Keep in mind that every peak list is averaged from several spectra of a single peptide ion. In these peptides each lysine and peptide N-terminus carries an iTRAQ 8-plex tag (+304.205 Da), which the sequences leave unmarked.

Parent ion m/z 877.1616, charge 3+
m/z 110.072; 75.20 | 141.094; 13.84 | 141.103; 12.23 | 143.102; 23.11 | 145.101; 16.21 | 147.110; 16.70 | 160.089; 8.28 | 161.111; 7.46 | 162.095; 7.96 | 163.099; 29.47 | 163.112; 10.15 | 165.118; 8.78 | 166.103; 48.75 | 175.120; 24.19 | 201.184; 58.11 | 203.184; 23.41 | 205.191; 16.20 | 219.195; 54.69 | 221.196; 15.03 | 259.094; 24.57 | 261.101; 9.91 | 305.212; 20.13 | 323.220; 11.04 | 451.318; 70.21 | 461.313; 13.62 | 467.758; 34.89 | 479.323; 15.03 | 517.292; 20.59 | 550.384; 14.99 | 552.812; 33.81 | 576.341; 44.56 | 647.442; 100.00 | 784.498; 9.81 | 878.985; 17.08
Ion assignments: {"imm(H)": 110.072, "whole tag": 305.212, "y1": 451.318, "b1": 461.313, "b5 2+": 467.758, "b6 2+": 517.292, "y2": 550.384, "b7 2+": 552.812, "b2": 576.341, "y3": 647.442, "y4": 784.498}
Best hit: RN[Deamidated]MINVALNN[Deamidated]GTLQHPVK (0.75); or RN[Deamidated]MINVALN[Deamidated]NGTLQHPVK (0.15); or RNMIN[Deamidated]VALNN[Deamidated]GTLQHPVK (0.05)
Taxon: Escherichia coli

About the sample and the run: Sampled organism(s): Escherichia coli. Dissociation method: HCD.